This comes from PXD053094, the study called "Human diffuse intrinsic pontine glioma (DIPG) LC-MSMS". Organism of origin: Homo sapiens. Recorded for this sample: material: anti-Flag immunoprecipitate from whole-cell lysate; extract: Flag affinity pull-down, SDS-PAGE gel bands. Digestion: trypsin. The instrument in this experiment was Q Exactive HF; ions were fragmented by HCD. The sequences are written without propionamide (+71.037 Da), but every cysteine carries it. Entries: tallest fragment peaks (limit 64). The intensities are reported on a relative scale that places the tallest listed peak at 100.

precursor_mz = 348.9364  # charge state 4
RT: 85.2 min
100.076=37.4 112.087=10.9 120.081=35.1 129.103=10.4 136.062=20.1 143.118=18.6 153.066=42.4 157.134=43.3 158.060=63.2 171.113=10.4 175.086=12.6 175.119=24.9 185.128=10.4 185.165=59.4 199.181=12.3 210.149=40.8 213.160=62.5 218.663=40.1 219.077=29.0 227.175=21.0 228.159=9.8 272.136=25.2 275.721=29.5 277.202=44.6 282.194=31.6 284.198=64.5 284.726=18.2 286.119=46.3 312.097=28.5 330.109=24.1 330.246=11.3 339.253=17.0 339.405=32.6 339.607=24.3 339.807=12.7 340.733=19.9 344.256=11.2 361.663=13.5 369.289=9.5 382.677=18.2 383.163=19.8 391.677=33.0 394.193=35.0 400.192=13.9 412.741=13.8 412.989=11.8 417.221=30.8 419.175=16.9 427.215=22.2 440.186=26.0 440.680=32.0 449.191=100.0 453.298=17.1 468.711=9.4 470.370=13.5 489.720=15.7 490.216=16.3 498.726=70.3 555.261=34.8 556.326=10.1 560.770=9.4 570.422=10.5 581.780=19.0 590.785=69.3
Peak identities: 112.087 imm. R-NH3, 143.118 int(VA-CO), 157.134 int(AI-CO), 171.113 int(VA), 175.119 y1, 185.128 int(AI), 185.165 a2, 213.160 b2, 272.136 y2-NH3, 284.198 b3, 383.163 y6-NH3^2+, 391.677 y6^2+, 400.192 y3-NH3, 417.221 y3, 440.186 y7-H2O^2+, 440.680 y7-NH3^2+, 449.191 y7^2+, 489.720 y8-H2O^2+, 490.216 y8-NH3^2+, 498.726 y8^2+, 581.780 y10-H2O^2+, 590.785 y10^2+
Ranked matches: {"LVAIVDVIDQNR with a calcium ion in place of two protons (+37.947 Da) (unlocalised)": "90%"}
Protein match: Large ribosomal subunit protein eL14 (RPL14, P50914) | Organism: Homo sapiens